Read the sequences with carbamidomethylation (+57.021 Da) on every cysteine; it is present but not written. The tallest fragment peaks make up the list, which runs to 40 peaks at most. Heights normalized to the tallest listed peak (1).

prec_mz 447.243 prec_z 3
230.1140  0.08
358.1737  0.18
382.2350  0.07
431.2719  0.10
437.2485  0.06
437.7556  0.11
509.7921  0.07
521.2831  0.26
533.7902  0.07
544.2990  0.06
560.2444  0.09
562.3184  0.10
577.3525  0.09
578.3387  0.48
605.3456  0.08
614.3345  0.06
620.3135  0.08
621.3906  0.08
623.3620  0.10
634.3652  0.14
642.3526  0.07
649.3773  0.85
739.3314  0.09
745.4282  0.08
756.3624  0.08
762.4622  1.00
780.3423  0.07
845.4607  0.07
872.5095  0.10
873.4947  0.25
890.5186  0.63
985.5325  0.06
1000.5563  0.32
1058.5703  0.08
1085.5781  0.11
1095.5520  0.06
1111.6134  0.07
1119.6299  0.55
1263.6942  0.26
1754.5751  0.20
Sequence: GYTQQLAFRQK
Conf.: 99%
Alternative assignments: n/a
Modifications: none | Calculated monoisotopic mass: 1338.7044 Da | Share of listed intensity explained: 60% | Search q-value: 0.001 | From protein: Complement C3 (C3, Q2UVX4) | Location: 1051-1061 | Observed mass: 1338.707 Da | Order not fixed by the main ion series: G1-Y2, R9-K11
Ion assignments: 230.1140 int(TQ), 358.1737 int(TQQ), 431.2719 y3, 437.2485 y7-17^2, 509.7921 y8^2, 560.2444 b5-18, 578.3387 y4, 649.3773 y5, 745.4282 y6-17, 762.4622 y6, 873.4947 y7-17, 890.5186 y7, 1119.6299 y9

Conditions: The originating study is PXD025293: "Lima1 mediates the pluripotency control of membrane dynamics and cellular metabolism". The sample is from Mus musculus. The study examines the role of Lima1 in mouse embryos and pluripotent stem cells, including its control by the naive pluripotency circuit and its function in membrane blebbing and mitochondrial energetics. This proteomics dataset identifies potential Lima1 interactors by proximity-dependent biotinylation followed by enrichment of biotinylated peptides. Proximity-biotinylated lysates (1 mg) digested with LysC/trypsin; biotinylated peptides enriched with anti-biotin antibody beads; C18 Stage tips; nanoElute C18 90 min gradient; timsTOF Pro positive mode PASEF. Sample conditions: treatment: proximity-dependent biotinylation of Lima1 interactors; extract: anti-biotin antibody enrichment of biotinylated peptides. The protein sample was treated with trypsin for digestion. The instrument in this experiment was timsTOF Pro. Multiply charged fragments may be listed at their singly charged m/z, since the data were charge-deconvoluted.